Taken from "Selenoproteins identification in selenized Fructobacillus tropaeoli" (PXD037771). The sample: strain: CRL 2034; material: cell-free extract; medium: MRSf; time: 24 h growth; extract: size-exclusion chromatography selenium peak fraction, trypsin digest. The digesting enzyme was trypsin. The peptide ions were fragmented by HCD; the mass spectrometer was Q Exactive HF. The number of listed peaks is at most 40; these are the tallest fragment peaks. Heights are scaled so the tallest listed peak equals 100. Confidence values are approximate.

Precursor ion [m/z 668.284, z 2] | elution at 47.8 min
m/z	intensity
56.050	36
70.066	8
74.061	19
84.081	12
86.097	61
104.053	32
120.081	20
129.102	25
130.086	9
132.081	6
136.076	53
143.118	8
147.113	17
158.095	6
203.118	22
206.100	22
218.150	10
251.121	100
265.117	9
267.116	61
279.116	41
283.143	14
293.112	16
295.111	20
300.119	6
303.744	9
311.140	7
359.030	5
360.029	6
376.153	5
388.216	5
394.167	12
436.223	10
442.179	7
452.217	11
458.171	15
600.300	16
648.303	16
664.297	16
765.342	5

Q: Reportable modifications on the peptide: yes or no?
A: Reportable modification: yes; oxidation on M9.

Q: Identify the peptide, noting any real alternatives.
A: MFYETPDSM(+15.99)AK [98%]

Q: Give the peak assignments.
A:
P immonium	70.07
T immonium	74.06
K-NH3 immonium	84.08
M immonium	104.05
F immonium	120.08
y1-H2O	129.10
y1-NH3	130.09
Y immonium	136.08
y1	147.11
y2	218.15
a2	251.12
internal YE-CO	265.12
b2	279.12
internal FY-CO	283.14
internal YE	293.11
internal PDS	300.12
internal FY	311.14
y4-CH4SO	388.22
b3	442.18
y4	452.22
y6-CH4SO	600.30
y6	664.30
y7	765.34

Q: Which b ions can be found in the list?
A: b2 and b3.

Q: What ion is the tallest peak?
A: The ion a2 accounts for m/z 251.121: the first 2 residues (MF), charge 1+, minus CO.